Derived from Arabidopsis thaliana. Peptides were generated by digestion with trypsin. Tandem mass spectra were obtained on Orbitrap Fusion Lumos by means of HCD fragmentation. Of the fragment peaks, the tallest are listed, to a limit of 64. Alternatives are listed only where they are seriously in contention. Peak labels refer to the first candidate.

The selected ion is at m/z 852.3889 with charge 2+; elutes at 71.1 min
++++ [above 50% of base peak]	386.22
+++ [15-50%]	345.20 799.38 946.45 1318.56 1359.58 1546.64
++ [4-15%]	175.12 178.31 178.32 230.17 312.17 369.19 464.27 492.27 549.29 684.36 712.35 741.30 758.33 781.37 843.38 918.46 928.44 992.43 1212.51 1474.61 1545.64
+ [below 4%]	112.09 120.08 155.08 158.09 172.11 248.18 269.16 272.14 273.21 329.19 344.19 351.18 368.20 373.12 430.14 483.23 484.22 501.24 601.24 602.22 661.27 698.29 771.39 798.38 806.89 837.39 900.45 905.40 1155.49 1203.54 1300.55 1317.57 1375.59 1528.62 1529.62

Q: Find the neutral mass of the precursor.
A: 1702.763 Da, obtained as 2 × (m/z − 1.00728).

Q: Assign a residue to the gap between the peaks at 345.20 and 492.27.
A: The interval measures 147.07 and matches phenylalanine (F), residue mass 147.07.

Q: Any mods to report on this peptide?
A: Yes, specifically a TMT 6/10/11-plex tag on the N-terminus and carbamidomethylation on C8.

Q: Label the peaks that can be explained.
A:
112.09 Imm-R-NH3
120.08 Imm-F
155.08 GP internal
158.09 y1-NH3
175.12 y1
230.17 cleaved tag
312.17 y3-NH3
329.19 y3
345.20 b1
368.20 y4-H2O
369.19 y4-NH3
373.12 PC[Carbamidomethyl]D internal
386.22 y4
430.14 PC[Carbamidomethyl]DG internal
464.27 a2
483.23 y5-H2O
484.22 y5-NH3
492.27 b2
501.24 y5
549.29 b3
661.27 y6
684.36 a4
712.35 b4
741.30 y7-NH3
758.33 y7
771.39 a5
781.37 b5-H2O
799.38 b5
843.38 parent-H2O^2+
905.40 y8
918.46 a6
928.44 b6-H2O
946.45 b6
992.43 y9
1155.49 y10
1203.54 b8
1212.51 y11
1300.55 b9-H2O
1318.56 b9
1359.58 y12
1375.59 b10

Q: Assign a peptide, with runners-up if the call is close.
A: [TMT6plex]-DFGYSFPC[Carbamidomethyl]DGPGR - 99%

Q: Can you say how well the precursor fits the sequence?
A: Calculated m/z: 852.3879; error: +1.2 ppm.

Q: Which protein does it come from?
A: Photosystem I P700 chlorophyll a apoprotein A2 (psaB, P56767), residues 552 to 564 (other genes whose proteins hold it: 2).

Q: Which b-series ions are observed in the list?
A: b1, b2, b3, b4, b5, b6, b8, b9 and b10.